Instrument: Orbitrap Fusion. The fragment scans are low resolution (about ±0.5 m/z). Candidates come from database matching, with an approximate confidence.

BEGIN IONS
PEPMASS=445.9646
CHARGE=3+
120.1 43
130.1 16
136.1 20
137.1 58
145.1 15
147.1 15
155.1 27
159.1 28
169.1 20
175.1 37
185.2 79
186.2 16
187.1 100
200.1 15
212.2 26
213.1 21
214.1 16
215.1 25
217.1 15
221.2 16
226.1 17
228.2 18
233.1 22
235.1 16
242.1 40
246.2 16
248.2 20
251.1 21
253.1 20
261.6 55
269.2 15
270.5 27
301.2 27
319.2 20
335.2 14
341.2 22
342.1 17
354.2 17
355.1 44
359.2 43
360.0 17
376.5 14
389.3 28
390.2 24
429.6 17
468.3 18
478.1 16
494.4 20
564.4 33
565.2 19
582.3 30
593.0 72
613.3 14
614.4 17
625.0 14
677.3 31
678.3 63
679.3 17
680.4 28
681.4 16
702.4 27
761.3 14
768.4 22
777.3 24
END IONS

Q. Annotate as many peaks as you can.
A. {"187.1": "b3++", "137.1": "y1-H2O or b2++", "355.1": "y3", "242.1": "y2", "582.3": "y5", "155.1": "y1", "768.4": "y7", "341.2": "y6++", "468.3": "y4", "354.2": "b3-H2O"}

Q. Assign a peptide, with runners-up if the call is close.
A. K(+8)K(+8)VPVSVNLLSK(+8)
Assignment confidence: 0.99
Alternative assignments: n/a

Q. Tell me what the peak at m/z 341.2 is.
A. Ion y6++ is the peak at m/z 341.2: the last 6 residues (VNLLSK), charge 2+.

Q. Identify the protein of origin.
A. Ribosomal L1 domain-containing protein 1 (RSL1D1, O76021), residues 177 to 188.